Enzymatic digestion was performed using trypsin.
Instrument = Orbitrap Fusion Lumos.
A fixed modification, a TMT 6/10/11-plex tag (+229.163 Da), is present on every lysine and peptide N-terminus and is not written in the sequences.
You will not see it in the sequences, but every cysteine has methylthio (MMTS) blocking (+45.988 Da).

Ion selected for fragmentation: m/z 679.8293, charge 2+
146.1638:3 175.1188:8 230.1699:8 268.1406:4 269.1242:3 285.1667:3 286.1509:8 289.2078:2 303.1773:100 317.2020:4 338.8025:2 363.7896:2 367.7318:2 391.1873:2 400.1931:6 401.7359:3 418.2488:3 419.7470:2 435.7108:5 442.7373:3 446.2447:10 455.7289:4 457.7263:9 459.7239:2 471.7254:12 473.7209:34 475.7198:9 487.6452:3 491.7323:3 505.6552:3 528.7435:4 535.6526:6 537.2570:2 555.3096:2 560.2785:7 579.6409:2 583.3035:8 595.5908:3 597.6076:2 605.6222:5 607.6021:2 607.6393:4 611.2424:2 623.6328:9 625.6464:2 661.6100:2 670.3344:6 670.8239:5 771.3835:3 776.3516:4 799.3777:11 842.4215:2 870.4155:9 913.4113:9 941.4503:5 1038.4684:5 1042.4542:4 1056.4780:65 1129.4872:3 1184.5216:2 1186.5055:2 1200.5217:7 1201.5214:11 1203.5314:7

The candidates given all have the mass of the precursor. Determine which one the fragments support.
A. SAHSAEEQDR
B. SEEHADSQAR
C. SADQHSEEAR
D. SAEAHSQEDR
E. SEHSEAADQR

(E)
Matching b and y ions: 5 for A, 6 for B, 4 for C, 4 for D and 17 for E.

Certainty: very high, 99%
Fragment ions: 175.1188 -> y1; 230.1699 -> whole tag; 285.1667 -> y2-H2O; 286.1509 -> y2-NH3; 289.2078 -> a1; 303.1773 -> y2; 317.2020 -> b1; 391.1873 -> b5-H2O^2+; 400.1931 -> b5^2+; 418.2488 -> a2; 435.7108 -> b6^2+; 446.2447 -> b2; 528.7435 -> b8^2+; 555.3096 -> a3; 560.2785 -> y5; 583.3035 -> b3; 670.3344 -> b4; 670.8239 -> prec-H2O^2+; 771.3835 -> a5; 776.3516 -> y7; 799.3777 -> b5; 842.4215 -> a6; 870.4155 -> b6; 913.4113 -> y8; 941.4503 -> b7; 1038.4684 -> b8-H2O; 1042.4542 -> y9; 1056.4780 -> b8